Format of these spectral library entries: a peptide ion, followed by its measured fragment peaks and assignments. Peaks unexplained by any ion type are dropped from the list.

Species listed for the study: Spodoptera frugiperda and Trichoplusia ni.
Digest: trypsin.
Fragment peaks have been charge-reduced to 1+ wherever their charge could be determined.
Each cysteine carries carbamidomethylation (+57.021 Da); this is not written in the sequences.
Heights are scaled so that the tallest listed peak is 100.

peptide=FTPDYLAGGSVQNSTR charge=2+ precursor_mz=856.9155
120.081 10 immonium F
136.076 11 immonium Y
158.092 2 y1-NH3
175.119 10 y1
185.092 9 internal PD-CO
213.087 65 internal PD
221.128 18 a2
249.123 9 b2
249.160 5 internal YL-CO
251.102 2 internal DY-CO
276.166 3 y2
277.154 6 internal YL
279.097 4 internal DY
314.134 4 internal TPD
348.192 2 internal YLA
363.199 5 y3
376.150 67 internal PDY
392.181 2 internal DYL
460.216 2 y4-NH3
489.234 12 internal PDYL
560.275 6 internal PDYLA
588.273 2 y5-NH3
605.299 6 y5
606.259 2 b5-H2O
686.361 5 y6-H2O
704.368 6 y6
719.341 3 b6-H2O
791.399 9 y7
848.421 20 y8
887.431 1 y9-H2O
888.420 5 y9-NH3
905.442 86 y9
958.469 2 y10-H2O
959.455 5 y10-NH3
976.479 100 y10
1089.564 39 y11
1252.627 19 y12
1367.654 8 y13
1447.689 2 y14-NH3
1464.706 19 y14
Est. probability: 99%

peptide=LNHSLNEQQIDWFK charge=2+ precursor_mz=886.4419
110.072 100 immonium H
120.081 31 immonium F
129.102 36 y1-H2O
130.086 27 y1-NH3
147.113 46 y1
159.092 60 immonium W
183.113 7 internal SL-H2O
201.123 7 internal SL
207.088 8 internal HS-H2O
211.107 5 b2-NH3
225.098 26 internal HS
228.134 6 b2
252.110 17 internal NH
274.118 7 internal DW-CO
276.171 7 y2-H2O
294.181 62 y2
302.113 17 internal DW
347.182 20 b3-H2O
348.164 20 b3-NH3
357.175 8 internal LNE
365.193 42 b3
372.151 5 internal NEQ
434.214 13 b4-H2O
435.197 14 b4-NH3
452.225 24 b4
480.261 40 y3
500.209 6 internal NEQQ
547.295 10 b5-H2O
565.309 6 b5
595.286 42 y4
679.352 7 b6
708.372 9 y5
791.373 8 b7-NH3
808.397 10 b7
919.429 8 b8-NH3
936.452 9 b8
947.466 7 y7-NH3
1047.487 23 b9-NH3
1093.531 7 y8
1207.572 18 y9
1292.622 13 b11
1320.658 16 y10
1407.687 26 y11
1544.742 18 y12
Est. probability: 99%